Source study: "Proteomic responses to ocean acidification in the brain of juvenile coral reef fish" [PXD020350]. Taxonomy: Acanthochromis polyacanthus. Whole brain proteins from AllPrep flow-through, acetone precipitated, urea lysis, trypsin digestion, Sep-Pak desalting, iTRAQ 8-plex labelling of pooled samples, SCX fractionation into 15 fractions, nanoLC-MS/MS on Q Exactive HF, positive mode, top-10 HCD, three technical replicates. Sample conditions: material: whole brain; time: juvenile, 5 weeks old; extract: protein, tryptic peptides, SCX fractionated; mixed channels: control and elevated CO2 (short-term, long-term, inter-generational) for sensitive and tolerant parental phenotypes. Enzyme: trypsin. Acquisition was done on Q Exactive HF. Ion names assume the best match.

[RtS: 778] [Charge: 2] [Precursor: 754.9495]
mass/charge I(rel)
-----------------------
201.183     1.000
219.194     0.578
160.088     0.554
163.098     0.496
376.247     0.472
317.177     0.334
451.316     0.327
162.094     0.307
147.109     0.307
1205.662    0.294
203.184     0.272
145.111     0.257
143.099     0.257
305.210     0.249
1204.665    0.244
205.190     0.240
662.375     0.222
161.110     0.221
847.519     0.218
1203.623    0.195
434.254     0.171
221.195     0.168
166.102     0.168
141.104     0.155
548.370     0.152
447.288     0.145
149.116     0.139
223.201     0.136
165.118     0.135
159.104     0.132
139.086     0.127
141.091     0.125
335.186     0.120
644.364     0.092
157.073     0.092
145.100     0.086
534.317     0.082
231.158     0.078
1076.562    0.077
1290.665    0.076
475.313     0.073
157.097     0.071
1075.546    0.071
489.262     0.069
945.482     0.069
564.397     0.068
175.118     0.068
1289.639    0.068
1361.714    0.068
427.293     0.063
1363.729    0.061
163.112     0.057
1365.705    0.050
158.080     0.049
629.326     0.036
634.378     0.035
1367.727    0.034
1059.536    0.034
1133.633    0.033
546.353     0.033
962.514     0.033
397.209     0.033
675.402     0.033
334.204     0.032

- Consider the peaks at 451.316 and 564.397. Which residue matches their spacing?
  The spacing comes out at 113.081. That corresponds to leucine or isoleucine (L/I), residue mass 113.084.

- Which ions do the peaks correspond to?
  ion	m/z
y1 +K(itraq8)	451.316
y2 +I	564.397
y5 +PGE	847.519
y8 +ASQ	1133.633
b1 +(itraq8)-A	376.247
b2 +A	447.288
b3 +S	534.317
b4 +Q	662.375
b7 +PGE	945.482
b4-H2O	644.364
a4	634.378
cleaved tag	305.210

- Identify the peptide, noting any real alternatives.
  (itraq8)-AASQPGEIK(itraq8) (confidence 0.99)

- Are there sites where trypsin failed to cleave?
  No missed cleavages.

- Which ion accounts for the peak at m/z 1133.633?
  That peak, m/z 1133.633, is y8: the last 8 residues (ASQPGEIK), charge 1+.

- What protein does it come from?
  Carboxypeptidase E (A0A3Q1F3A8), residues 143 to 151.

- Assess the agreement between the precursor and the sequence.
  Referenced to the computed m/z of 754.9483, the error is +1.6 ppm.